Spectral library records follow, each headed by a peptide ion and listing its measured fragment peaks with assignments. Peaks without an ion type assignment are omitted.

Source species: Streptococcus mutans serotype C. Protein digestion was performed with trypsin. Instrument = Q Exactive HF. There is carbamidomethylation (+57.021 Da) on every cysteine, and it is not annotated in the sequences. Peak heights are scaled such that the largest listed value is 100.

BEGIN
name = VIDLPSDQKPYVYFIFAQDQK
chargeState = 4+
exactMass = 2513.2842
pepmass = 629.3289
Peak m/z & rel_int & ion \\
185.16 & 66 & a(2) \\
201.12 & 21 & int. ID-CO \\
213.16 & 31 & b(2) \\
229.12 & 8 & int. ID \\
233.13 & 6 & int. PY-CO \\
233.16 & 23 & int. FI-CO \\
244.09 & 8 & int. DQ \\
257.16 & 7 & y(2)-H2O \\
258.14 & 25 & y(2)-NH3 \\
261.12 & 15 & int. PY \\
261.16 & 9 & int. FI \\
275.17 & 22 & y(2) \\
311.14 & 6 & int. YF \\
328.19 & 96 & b(3) \\
390.20 & 17 & y(3) \\
413.28 & 14 & a(4) \\
428.18 & 15 & int. PSDQ \\
441.27 & 6 & b(4) \\
462.20 & 7 & int. FAQD \\
500.25 & 6 & y(4)-H2O \\
501.23 & 8 & y(4)-NH3 \\
518.26 & 13 & y(4) \\
556.27 & 16 & int. PSDQK \\
589.29 & 55 & y(5) \\
719.33 & 8 & y(6)-NH3 \\
736.36 & 100 & y(6) \\
849.44 & 25 & y(7) \\
996.51 & 15 & y(8) \\
END
Posterior probability: 99%

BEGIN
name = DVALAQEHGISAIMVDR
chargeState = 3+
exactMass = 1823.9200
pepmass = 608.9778
Peak m/z & rel_int & ion \\
157.13 & 10 & int. AL-CO \\
175.12 & 18 & y(1) \\
185.13 & 8 & int. AL \\
187.11 & 100 & a(2) \\
200.10 & 6 & int. AQ \\
215.10 & 41 & b(2) \\
286.14 & 21 & b(3) \\
389.21 & 5 & y(3) \\
520.25 & 15 & y(4) \\
549.79 & 17 & y(10)²⁺ \\
633.34 & 7 & y(5) \\
669.33 & 4 & y(12)-H2O²⁺ \\
669.83 & 7 & y(12)-NH3²⁺ \\
704.37 & 8 & y(6) \\
713.85 & 18 & y(13)²⁺ \\
770.40 & 12 & y(14)²⁺ \\
791.40 & 31 & y(7) \\
805.91 & 22 & y(15)²⁺ \\
904.49 & 11 & y(8) \\
961.51 & 50 & y(9) \\
1098.56 & 23 & y(10) \\
1227.60 & 10 & y(11) \\
END
Posterior probability: 99%